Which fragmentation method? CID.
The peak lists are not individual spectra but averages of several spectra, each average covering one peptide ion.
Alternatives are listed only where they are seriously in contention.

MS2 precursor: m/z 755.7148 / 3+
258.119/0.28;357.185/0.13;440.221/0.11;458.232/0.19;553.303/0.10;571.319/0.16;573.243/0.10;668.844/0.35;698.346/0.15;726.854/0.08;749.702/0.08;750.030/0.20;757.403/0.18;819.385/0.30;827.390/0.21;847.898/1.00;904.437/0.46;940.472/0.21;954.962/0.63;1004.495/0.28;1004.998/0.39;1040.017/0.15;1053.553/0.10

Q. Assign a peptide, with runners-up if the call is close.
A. {"WAVTLGGEDPWLLEHADLSR": "99%"}

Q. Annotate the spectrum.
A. b2 (258.119) | b3 (357.185) | b4-H2O (440.221) | b4 (458.232) | b5-H2O (553.303) | b5 (571.319) | y11 2+ (668.844) | y6 (698.346) | prec-H2O 3+ (749.702) | prec-NH3 3+ (750.030) | y14 2+ (819.385) | y7 (827.390) | y15 2+ (847.898) | y16 2+ (904.437) | y8 (940.472) | y17 2+ (954.962) | y18 2+ (1004.495) | y18 2+ 13C (1004.998) | y19 2+ (1040.017) | y9 (1053.553)

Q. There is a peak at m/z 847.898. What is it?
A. The identity of the m/z 847.898 peak is y15 2+: the last 15 residues (GGEDPWLLEHADLSR), charge 2+.